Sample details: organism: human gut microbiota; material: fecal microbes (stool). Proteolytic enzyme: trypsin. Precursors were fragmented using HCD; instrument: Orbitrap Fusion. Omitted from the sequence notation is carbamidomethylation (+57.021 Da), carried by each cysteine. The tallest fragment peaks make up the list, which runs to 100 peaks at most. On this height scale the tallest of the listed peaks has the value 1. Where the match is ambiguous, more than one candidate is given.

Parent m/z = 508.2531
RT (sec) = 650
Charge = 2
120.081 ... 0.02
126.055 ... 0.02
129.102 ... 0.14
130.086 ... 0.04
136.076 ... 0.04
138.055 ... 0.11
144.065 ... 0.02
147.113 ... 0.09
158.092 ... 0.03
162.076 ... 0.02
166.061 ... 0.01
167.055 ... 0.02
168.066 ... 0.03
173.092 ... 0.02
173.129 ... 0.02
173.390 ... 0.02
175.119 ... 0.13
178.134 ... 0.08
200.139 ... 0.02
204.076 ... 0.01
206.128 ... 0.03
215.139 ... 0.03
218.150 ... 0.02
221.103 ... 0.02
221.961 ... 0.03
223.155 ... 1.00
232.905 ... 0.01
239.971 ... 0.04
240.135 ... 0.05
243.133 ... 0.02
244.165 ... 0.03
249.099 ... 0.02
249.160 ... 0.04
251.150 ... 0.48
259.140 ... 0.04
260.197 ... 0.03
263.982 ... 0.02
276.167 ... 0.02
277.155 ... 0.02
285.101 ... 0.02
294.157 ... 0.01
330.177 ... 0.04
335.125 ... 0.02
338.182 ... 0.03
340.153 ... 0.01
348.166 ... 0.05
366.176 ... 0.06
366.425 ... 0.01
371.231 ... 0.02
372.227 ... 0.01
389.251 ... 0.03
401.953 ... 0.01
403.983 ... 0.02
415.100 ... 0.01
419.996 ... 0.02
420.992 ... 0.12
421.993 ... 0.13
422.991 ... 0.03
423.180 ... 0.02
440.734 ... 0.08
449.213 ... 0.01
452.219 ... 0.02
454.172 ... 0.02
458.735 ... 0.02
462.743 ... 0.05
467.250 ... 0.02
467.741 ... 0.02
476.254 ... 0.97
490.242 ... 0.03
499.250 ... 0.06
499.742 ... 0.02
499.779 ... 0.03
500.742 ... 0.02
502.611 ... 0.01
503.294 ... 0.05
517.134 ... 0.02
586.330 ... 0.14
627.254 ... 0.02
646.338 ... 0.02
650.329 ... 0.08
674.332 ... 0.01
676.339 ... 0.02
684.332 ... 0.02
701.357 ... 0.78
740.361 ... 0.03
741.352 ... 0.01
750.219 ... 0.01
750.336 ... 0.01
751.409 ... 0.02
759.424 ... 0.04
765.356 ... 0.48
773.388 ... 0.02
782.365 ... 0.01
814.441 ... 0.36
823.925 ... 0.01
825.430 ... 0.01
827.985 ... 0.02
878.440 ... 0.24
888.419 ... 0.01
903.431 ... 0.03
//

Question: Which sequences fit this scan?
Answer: HIDM(ox)NLTR (99%)

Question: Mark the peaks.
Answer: 158.092 = y1-17, 175.119 = y1, 223.155 = a2, 251.150 = b2, 259.140 = y2-17, 276.167 = y2, 338.182 = a3, 348.166 = b3-18, 366.176 = b3, 372.227 = y3-17, 389.251 = y3, 449.213 = b4-64, 476.254 = precursor-64^2+, 499.250 = precursor-18^2+, 499.742 = precursor-17^2+, 503.294 = y4, 586.330 = y5-64, 627.254 = b5, 650.329 = y5, 676.339 = b6-64, 701.357 = y6-64, 765.356 = y6, 814.441 = y7-64, 878.440 = y7

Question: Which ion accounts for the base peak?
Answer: m/z 223.155 = a2; the first 2 residues (HI), charge 1+, minus CO.

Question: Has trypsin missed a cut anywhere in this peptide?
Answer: Zero.

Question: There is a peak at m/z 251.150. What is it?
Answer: The ion b2 gives the peak at m/z 251.150; it corresponds to the first 2 residues (HI), charge 1+.

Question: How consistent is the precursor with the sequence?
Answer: The theoretical value, m/z 508.2531, yields a relative error of 0.0 ppm.